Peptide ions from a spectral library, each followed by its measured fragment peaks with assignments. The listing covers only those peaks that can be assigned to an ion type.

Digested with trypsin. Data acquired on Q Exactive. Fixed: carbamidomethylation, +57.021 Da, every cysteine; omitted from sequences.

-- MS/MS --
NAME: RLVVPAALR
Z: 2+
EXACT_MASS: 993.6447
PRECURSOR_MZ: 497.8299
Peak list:
(70.066, 43.60%) <P immonium>
(72.082, 23.45%) <V immonium>
(86.097, 100.00%) <L/I immonium>
(112.087, 8.33%) <R-NH3 immonium>
(157.109, 7.21%) <y1-H2O+>
(158.093, 5.85%) <y1-NH3+>
(175.119, 44.80%) <y1+>
(626.398, 3.49%) <y6+>
(707.458, 7.32%) <b7+>
(838.552, 6.00%) <y8+>
Chance of being right: 0.98

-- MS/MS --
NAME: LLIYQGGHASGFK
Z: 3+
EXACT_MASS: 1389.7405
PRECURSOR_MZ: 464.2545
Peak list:
(101.071, 16.14%) <Q immonium>
(110.072, 24.74%) <H immonium>
(120.081, 35.38%) <F immonium>
(129.102, 39.38%) <y1-H2O+>
(130.086, 7.73%) <y1-NH3+>
(136.076, 100.00%) <Y immonium>
(147.113, 11.52%) <y1+>
(176.107, 5.82%) <y3++>
(199.180, 47.19%) <a2+>
(227.175, 16.10%) <b2+>
(277.154, 7.41%) <y2-NH3+>
(438.235, 2.63%) <y4+>
(760.373, 20.39%) <y8+>
(870.421, 2.76%) <y9-H2O+>
(871.406, 3.27%) <y9-NH3+>
(888.432, 5.88%) <y9+>
(1051.491, 3.01%) <y10+>
Chance of being right: 0.99

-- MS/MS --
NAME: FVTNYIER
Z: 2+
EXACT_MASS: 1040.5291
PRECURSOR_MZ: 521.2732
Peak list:
(72.082, 56.30%) <V immonium>
(74.061, 7.77%) <T immonium>
(84.045, 9.88%) <E-H2O immonium>
(86.097, 57.42%) <L/I immonium>
(87.056, 1.99%) <N immonium>
(102.056, 11.77%) <E immonium>
(120.081, 100.00%) <F immonium>
(136.076, 28.32%) <Y immonium>
(173.129, 4.06%) <int VT-CO>
(175.119, 19.93%) <y1+>
(201.123, 5.29%) <int VT>
(216.098, 8.40%) <int TN>
(219.149, 54.93%) <a2+>
(247.144, 11.12%) <b2+>
(304.162, 5.58%) <y2+>
(379.161, 4.14%) <int TNY>
(417.246, 4.96%) <y3+>
(580.309, 8.36%) <y4+>
(694.353, 10.32%) <y5+>
(795.400, 44.58%) <y6+>
(894.467, 3.40%) <y7+>
Chance of being right: 0.99

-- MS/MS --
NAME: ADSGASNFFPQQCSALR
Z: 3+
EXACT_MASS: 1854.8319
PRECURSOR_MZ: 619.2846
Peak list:
(158.092, 17.79%) <y1-NH3+>
(159.076, 18.68%) <a2+>
(175.119, 30.03%) <y1+>
(187.072, 18.05%) <b2+>
(202.082, 11.45%) <int SN>
(226.119, 35.67%) <int PQ>
(274.104, 5.62%) <b3+>
(349.151, 5.71%) <int SNF>
(354.177, 10.30%) <int PQQ>
(446.272, 14.58%) <y4+>
(480.240, 10.78%) <y8++>
(606.304, 30.35%) <y5+>
(717.335, 11.91%) <y6-NH3+>
(734.361, 35.64%) <y6+>
(750.306, 12.95%) <b8+>
(845.393, 9.12%) <y7-NH3+>
(862.419, 13.39%) <y7+>
(942.445, 10.91%) <y8-NH3+>
(959.473, 100.00%) <y8+>
Chance of being right: 0.99